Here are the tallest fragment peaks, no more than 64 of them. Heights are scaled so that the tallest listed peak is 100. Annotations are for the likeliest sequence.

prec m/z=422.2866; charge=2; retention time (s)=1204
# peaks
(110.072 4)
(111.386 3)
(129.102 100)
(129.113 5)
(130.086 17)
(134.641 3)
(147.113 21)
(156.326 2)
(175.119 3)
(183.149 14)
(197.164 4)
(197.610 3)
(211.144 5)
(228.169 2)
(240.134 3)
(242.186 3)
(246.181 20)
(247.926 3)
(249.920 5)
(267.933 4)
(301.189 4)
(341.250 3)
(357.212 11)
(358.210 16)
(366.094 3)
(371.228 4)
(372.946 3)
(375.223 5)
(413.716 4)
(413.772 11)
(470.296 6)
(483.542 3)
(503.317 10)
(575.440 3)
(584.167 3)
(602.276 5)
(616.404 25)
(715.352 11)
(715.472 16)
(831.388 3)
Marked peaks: {"y1-H2O": 129.102, "y1-NH3": 130.086, "y1": 147.113, "b2-NH3": 211.144, "b2": 228.169, "y2": 246.181, "b3": 341.250, "y3-H2O": 357.212, "internal-IKE": 371.228, "y3": 375.223, "p-NH3++": 413.772, "internal-VIKE": 470.296, "y4": 503.317, "y5": 616.404, "y6": 715.472}
Match: KVIKEVK
Confidence: confident
Modified residues: none; Molecular formula: C39H74N10O10; Theoretical neutral mass: 842.5589 Da; Source protein: DnaJ homolog subfamily A member 2 (DNAJA2, O60884); Protein positions: 209-215; Neutral mass: 842.559 Da; Order taken from the database: none

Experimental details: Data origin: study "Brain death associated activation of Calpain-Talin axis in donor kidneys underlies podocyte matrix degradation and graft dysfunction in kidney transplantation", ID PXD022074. Taxonomy: Homo sapiens. The sample: run type: fraction series; material: kidney cortex biopsy, pooled; fraction: gel slice 14. The enzyme used for digestion was trypsin. Spectra from Q Exactive HF.